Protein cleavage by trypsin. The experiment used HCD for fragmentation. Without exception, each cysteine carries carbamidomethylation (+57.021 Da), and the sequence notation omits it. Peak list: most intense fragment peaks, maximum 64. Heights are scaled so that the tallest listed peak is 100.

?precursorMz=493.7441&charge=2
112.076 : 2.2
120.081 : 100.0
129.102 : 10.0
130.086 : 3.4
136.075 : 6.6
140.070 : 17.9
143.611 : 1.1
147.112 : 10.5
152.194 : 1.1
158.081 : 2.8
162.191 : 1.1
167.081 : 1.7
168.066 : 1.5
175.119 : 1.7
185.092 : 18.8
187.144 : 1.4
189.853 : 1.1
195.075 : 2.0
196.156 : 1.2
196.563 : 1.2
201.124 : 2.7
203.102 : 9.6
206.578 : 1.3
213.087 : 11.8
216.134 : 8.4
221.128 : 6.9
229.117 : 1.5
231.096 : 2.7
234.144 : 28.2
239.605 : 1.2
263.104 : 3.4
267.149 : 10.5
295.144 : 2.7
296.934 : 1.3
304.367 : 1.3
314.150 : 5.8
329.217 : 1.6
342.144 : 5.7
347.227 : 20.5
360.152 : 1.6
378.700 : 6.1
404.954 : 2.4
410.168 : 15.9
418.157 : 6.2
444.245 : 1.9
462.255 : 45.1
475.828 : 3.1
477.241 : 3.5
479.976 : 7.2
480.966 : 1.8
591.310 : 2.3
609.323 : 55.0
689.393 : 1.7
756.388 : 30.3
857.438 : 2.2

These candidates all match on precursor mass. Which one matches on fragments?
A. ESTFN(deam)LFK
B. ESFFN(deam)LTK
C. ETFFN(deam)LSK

(C)
The counts of b and y ions that match are 2 for A, 2 for B and 9 for C.

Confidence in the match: very strong, 99%
Fragment matches:
immonium F 120.081
y1-H2O 129.102
y1-NH3 130.086
y1 147.112
int(LS) 201.124
a2 203.102
b2-H2O 213.087
y2-H2O 216.134
int(N(deam)L) 229.117
b2 231.096
y2 234.144
int(FN(deam)) 263.104
int(FF-CO) 267.149
int(FF) 295.144
y3-H2O 329.217
y3 347.227
b3-H2O 360.152
y6 2+ 378.700
int(FFN(deam)) 410.168
y4-H2O 444.245
y4 462.255
y5-H2O 591.310
y5 609.323
y6 756.388
y7 857.438